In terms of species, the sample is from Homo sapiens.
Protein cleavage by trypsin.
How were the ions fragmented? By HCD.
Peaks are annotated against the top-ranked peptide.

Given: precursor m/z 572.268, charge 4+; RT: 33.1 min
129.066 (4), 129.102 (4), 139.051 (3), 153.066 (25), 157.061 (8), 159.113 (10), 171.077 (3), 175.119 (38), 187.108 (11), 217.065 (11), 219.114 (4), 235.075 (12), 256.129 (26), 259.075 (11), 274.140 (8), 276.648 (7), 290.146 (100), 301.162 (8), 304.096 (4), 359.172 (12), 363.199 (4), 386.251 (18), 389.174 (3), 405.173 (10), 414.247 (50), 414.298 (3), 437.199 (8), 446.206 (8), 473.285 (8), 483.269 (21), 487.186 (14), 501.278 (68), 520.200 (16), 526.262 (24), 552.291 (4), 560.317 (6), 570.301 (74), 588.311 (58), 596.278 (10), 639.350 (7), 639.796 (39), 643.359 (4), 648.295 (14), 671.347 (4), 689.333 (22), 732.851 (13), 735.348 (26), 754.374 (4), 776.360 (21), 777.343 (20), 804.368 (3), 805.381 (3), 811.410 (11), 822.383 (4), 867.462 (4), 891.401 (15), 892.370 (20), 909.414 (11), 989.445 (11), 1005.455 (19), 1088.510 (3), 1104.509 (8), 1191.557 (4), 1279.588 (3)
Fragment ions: SV-CO internal at 159.113, y1 at 175.119, SV internal at 187.108, SM[Oxidation]-H2O internal at 217.065, SM[Oxidation] internal at 235.075, SSV-H2O internal at 256.129, SSV internal at 274.140, y2 at 290.146, b3 at 301.162, b7-H2O++ at 359.172, a4 at 386.251, y6++ at 389.174, y3 at 405.173, b4 at 414.247, b9-H2O++ at 446.206, a5 at 473.285, b5-H2O at 483.269, b5 at 501.278, y4 at 520.200, a6 at 560.317, b6-H2O at 570.301, b6 at 588.311, y10++ at 596.278, y11++ at 639.796, y5 at 648.295, b7-CH4SO at 671.347, y12++ at 689.333, y13++ at 732.851, b7 at 735.348, y14++ at 776.360, y6 at 777.343, b8-H2O at 804.368, b8 at 822.383, b9-H2O at 891.401, y7 at 892.370, b9 at 909.414, y8 at 1005.455, y9 at 1104.509, y10 at 1191.557
Candidate peptides: {"RGSISSM[Oxidation]SSVSSVLDEKDDDR": "confident"}
Mods: oxidation on M7
Monoisotopic mass: 2285.0441 Da
Share of listed intensity explained: 82%
Protein: Rabenosyn-5 (RBSN, Q9H1K0)
Location: 228-248
Species: Homo sapiens
Neutral mass: 2285.043 Da
Order taken from the database: R1-S3